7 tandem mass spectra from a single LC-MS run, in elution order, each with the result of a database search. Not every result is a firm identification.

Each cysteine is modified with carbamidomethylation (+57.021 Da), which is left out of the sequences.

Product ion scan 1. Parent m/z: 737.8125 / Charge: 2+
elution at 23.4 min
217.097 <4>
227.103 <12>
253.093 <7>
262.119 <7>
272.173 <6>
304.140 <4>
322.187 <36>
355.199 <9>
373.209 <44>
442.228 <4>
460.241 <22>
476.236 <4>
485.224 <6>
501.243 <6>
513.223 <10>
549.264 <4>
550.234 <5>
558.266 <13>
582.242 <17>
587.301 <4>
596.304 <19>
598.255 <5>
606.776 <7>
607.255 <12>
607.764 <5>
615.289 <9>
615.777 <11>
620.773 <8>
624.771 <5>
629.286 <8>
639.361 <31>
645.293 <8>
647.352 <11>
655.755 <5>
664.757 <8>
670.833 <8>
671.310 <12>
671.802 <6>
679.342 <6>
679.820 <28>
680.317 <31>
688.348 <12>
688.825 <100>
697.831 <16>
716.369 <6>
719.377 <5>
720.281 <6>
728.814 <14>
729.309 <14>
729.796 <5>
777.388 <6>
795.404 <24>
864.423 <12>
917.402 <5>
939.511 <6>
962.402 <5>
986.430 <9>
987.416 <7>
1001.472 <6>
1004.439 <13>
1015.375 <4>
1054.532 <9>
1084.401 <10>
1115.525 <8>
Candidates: {"FNGGHS(+79.97)PTHSPEK": "very strong"}
Modifications: phosphorylation on S6
Mass error: +4.5 ppm
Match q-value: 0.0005
Species: Homo sapiens
Neutral mass: 1473.610 Da
Identified fragments: 227.10 -> internal PE, 262.12 -> b(2), 355.20 -> y(3)-H2O, 373.21 -> y(3), 442.23 -> y(4)-H2O, 460.24 -> y(4), 485.22 -> a(5), 501.24 -> y(9)-H3PO4++, 513.22 -> b(5), 550.23 -> y(9)++, 558.27 -> y(11)-H3PO4++, 582.24 -> b(6)-H3PO4, 598.26 -> y(11)-H2O++, 607.26 -> y(11)++, 615.29 -> y(12)-H3PO4++, 655.76 -> b(12)-H2O++, 664.76 -> b(12)++, 688.83 -> precursor-H3PO4++, 777.39 -> y(7)-H2O, 795.40 -> y(7), 864.42 -> y(8)-H3PO4, 917.40 -> b(9)-H3PO4, 962.40 -> y(8), 1001.47 -> y(9)-H3PO4, 1004.44 -> b(10)-H3PO4, 1015.38 -> b(9), 1084.40 -> b(10)-H2O, 1115.53 -> y(11)-H3PO4

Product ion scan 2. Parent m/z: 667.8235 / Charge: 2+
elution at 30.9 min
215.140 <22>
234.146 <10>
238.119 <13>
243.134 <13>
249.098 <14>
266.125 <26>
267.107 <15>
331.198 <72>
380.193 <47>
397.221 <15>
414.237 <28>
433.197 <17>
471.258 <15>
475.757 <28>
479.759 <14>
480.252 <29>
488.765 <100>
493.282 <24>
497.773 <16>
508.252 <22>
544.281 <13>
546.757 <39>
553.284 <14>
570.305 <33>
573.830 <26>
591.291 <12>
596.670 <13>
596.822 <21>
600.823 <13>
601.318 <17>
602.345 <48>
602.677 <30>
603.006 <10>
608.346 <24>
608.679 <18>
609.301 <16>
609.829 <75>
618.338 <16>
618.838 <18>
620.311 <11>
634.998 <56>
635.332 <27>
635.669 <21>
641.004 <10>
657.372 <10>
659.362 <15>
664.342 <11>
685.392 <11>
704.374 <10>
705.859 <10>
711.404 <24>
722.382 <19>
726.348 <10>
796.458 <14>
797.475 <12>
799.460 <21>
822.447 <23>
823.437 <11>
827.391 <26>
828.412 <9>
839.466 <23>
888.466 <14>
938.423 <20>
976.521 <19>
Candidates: {"IEHQTITT(+79.97)PSK": "very strong"}
Modifications: phosphorylation on T8
Mass error: +3.4 ppm
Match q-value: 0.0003
Species: Homo sapiens
Neutral mass: 1333.632 Da
Identified fragments: 215.14 -> a(2), 234.15 -> y(2), 243.13 -> b(2), 331.20 -> y(3), 380.19 -> b(3), 414.24 -> y(4)-H3PO4, 497.77 -> y(9)-H3PO4++, 508.25 -> b(4), 546.76 -> y(9)++, 591.29 -> b(5)-H2O, 609.30 -> b(5), 618.84 -> precursor-H3PO4++, 704.37 -> b(6)-H2O, 722.38 -> b(6), 726.35 -> y(6), 823.44 -> b(7), 827.39 -> y(7), 938.42 -> y(8)-NH3

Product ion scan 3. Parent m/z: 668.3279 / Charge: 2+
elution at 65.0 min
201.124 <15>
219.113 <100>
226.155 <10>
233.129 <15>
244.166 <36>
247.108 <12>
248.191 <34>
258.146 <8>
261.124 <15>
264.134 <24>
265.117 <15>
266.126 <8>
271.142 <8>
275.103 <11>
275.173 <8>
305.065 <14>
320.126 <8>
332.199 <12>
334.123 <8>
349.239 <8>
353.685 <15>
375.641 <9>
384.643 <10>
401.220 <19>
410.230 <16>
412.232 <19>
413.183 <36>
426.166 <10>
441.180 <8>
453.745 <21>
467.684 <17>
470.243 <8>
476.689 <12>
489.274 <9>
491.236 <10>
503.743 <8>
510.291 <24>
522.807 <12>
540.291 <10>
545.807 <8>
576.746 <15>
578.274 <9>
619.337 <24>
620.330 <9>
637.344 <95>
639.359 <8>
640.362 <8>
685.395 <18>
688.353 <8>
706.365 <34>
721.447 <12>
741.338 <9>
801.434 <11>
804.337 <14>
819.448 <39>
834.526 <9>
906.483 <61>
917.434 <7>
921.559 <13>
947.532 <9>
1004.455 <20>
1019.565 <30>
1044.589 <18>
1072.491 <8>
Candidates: {"FALSLS(+79.97)PGAHQK": "very strong"}
Modifications: phosphorylation on S6
Mass error: +2.1 ppm
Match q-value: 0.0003
Species: Homo sapiens
Neutral mass: 1334.641 Da
Identified fragments: 201.12 -> internal LS, 219.11 -> b(2), 258.15 -> y(2)-NH3, 266.13 -> internal HQ, 275.17 -> y(2), 332.20 -> b(3), 353.69 -> y(7)-H3PO4++, 401.22 -> b(4)-H2O, 410.23 -> y(8)-H3PO4++, 412.23 -> y(3), 453.75 -> y(9)-H3PO4++, 491.24 -> internal PGAHQ, 510.29 -> y(10)-H3PO4++, 540.29 -> y(5), 545.81 -> y(11)-H3PO4++, 619.34 -> precursor-H3PO4++, 637.34 -> y(6), 706.37 -> y(7)-H3PO4, 804.34 -> y(7), 819.45 -> y(8)-H3PO4, 906.48 -> y(9)-H3PO4, 917.43 -> y(8), 1004.46 -> y(9), 1019.57 -> y(10)-H3PO4

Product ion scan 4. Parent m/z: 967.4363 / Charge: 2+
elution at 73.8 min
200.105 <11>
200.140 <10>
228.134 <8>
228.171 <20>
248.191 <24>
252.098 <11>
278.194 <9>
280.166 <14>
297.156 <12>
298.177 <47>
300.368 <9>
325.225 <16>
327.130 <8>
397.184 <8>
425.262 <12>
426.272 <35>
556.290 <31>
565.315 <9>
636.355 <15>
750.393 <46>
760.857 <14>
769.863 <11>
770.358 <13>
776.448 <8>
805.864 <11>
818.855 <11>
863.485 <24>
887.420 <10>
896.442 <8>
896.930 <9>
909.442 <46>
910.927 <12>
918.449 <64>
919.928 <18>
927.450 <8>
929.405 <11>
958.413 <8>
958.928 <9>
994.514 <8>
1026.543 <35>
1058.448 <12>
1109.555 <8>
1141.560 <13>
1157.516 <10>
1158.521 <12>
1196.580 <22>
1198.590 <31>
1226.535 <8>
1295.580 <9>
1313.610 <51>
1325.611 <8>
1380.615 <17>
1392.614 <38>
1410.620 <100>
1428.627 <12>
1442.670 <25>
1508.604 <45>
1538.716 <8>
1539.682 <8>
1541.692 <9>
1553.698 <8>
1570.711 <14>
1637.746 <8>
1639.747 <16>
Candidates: {"TPVKPSS(+79.97)VEEEDSFFR": "moderate", "TPVKPS(+79.97)SVEEEDSFFR": "very weak"}
Too few site-determining ions to place the modification firmly.
Species: Homo sapiens
Neutral mass: 1932.858 Da
Identified fragments (first sequence): 280.17 -> b(3)-H2O, 298.18 -> b(3), 325.23 -> internal PVK, 426.27 -> b(4), 556.29 -> y(4), 769.86 -> y(13)-H3PO4++, 770.36 -> y(13)-H3PO4++ 13C, 818.86 -> y(13)++, 918.45 -> precursor-H3PO4++, 929.41 -> y(7), 958.93 -> precursor-NH3++, 1058.45 -> y(8), 1157.52 -> y(9), 1158.52 -> y(9) 13C, 1226.54 -> y(10)-H3PO4, 1410.62 -> y(12)-H3PO4, 1508.60 -> y(12), 1538.72 -> y(13)-H3PO4

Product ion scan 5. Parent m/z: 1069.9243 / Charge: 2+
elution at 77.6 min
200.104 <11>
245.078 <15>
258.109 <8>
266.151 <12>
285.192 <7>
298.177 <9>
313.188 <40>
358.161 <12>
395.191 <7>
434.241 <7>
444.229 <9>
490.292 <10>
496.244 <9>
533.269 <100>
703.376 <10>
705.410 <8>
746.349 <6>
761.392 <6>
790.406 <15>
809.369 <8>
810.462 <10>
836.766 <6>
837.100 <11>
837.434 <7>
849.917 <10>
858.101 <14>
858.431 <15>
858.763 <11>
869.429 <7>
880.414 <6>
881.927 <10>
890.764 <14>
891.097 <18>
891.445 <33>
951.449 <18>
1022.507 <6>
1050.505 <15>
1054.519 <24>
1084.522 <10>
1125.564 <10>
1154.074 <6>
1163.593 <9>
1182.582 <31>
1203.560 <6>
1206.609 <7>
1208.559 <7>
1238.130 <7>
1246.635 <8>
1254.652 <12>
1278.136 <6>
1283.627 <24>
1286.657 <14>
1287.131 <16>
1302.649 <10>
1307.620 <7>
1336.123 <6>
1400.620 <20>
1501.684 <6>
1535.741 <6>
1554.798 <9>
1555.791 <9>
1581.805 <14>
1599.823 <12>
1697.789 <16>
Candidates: {"S(+79.97)SSM(+15.99)S(+79.97)SLTGAYTSGIPSSSR": "very weak", "S(+79.97)SSM(+15.99)SS(+79.97)LTGAYTSGIPSSSR": "very weak", "S(+79.97)SS(+79.97)M(+15.99)SSLTGAYTSGIPSSSR": "very weak", "S(+79.97)S(+79.97)SM(+15.99)SSLTGAYTSGIPSSSR": "very weak"}
Too few site-determining ions to place the modification firmly.
Neutral mass: 2137.834 Da
Identified fragments (first sequence): 298.18 -> internal IPS, 533.27 -> y(5), 703.38 -> y(7), 790.41 -> y(8), 1054.52 -> y(10), 1125.56 -> y(11), 1182.58 -> y(12), 1283.63 -> y(13)

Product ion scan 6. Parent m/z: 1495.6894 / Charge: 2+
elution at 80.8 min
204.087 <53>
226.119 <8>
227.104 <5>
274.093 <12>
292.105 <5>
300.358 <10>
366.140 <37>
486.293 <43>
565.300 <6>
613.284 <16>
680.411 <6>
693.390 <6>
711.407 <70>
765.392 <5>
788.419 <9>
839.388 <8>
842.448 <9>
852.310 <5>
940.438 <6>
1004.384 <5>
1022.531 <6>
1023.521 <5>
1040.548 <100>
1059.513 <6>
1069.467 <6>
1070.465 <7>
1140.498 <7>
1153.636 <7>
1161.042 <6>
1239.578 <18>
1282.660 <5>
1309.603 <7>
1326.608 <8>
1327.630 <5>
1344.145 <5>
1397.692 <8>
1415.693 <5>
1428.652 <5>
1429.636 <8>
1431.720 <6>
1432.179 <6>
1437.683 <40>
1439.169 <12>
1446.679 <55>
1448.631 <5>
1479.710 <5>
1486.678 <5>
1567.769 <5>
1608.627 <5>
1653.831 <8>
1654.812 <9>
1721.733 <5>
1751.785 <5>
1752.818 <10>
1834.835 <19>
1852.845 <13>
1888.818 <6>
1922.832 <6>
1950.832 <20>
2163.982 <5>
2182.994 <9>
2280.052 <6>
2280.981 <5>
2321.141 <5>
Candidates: {"KEEPEPETEAVSSS(+79.97)QEIPTMPQPIEK": "weak", "KEEPEPETEAVSS(+79.97)SQEIPTMPQPIEK": "weak"}
Too few site-determining ions to place the modification firmly.
Species: Homo sapiens
Neutral mass: 2989.364 Da
Identified fragments (first sequence): 226.12 -> internal PQ, 227.10 -> internal EP, 486.29 -> y(4), 565.30 -> internal PQPIE, 613.28 -> b(5), 693.39 -> y(6)-H2O, 711.41 -> y(6), 839.39 -> b(7), 842.45 -> y(7), 940.44 -> b(8), 1022.53 -> y(9)-H2O, 1023.52 -> y(9)-NH3, 1040.55 -> y(9), 1069.47 -> b(9), 1070.47 -> b(9) 13C, 1140.50 -> b(10), 1153.64 -> y(10), 1239.58 -> b(11), 1282.66 -> y(11), 1326.61 -> b(12), 1486.68 -> precursor-H2O++, 1653.83 -> y(15)-H3PO4, 1751.79 -> y(15), 1852.85 -> b(17)-H3PO4, 1922.83 -> a(17), 1950.83 -> b(17)

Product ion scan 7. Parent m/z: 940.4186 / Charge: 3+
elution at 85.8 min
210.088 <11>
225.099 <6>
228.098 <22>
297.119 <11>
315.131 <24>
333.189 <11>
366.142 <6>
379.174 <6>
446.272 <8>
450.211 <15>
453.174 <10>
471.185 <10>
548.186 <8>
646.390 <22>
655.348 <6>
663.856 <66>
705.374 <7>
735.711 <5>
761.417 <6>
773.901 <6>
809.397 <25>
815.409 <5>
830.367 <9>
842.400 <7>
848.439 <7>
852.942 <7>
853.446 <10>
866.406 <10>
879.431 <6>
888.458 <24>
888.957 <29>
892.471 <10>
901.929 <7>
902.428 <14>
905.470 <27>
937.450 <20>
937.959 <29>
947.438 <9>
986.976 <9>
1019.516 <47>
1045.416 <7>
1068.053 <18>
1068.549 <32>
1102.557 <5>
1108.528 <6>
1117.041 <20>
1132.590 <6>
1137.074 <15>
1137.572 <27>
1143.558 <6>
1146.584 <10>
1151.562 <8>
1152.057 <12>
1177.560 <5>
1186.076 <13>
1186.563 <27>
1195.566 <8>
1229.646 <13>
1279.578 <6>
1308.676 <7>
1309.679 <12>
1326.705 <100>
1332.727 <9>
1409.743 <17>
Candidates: {"GSTSSS(+79.97)PYVAASHT(+79.97)PPINGSDSILGTR": "moderate", "GSTSSS(+79.97)PYVAAS(+79.97)HTPPINGSDSILGTR": "very weak", "GS(+79.97)TSSSPYVAASHT(+79.97)PPINGSDSILGTR": "very weak", "GSTS(+79.97)SSPYVAASHT(+79.97)PPINGSDSILGTR": "very weak"}
Too few site-determining ions to place the modification firmly.
Species: Homo sapiens
Neutral mass: 2818.234 Da
Identified fragments (first sequence): 225.10 -> internal SH, 228.10 -> b(3)-H2O, 315.13 -> b(4)-H2O, 333.19 -> y(3), 446.27 -> y(4), 646.39 -> y(6), 655.35 -> y(13)-NH3++, 663.86 -> y(13)++, 705.37 -> y(14)-H3PO4++, 761.42 -> y(7), 773.90 -> y(15)-H3PO4++, 848.44 -> y(8), 852.94 -> y(17)-H3PO4++, 853.45 -> y(17)-H3PO4++ 13C, 866.41 -> y(16)++, 901.93 -> y(17)++, 902.43 -> y(17)++ 13C, 905.47 -> y(9), 937.45 -> y(18)++, 937.96 -> y(18)++ 13C, 986.98 -> y(19)++, 1019.52 -> y(10), 1068.05 -> y(21)-H3PO4++, 1068.55 -> y(21)-H3PO4++ 13C, 1108.53 -> y(21)-NH3++, 1117.04 -> y(21)++, 1132.59 -> y(11), 1151.56 -> y(22)-H3PO4++, 1152.06 -> y(22)-H3PO4++ 13C, 1229.65 -> y(12), 1308.68 -> y(13)-H2O, 1309.68 -> y(13)-NH3, 1326.71 -> y(13), 1409.74 -> y(14)-H3PO4

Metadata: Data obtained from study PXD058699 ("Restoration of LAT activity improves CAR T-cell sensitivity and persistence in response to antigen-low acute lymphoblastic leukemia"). Sample origin: Homo sapiens. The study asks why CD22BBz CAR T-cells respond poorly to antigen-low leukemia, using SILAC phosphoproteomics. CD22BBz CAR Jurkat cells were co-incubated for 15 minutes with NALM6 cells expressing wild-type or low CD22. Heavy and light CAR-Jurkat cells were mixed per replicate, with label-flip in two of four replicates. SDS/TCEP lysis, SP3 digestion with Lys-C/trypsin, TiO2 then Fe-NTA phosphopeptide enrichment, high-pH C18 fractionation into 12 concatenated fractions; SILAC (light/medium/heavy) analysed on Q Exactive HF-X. The proteins had been digested by trypsin. These are HCD spectra acquired on Q Exactive HF-X.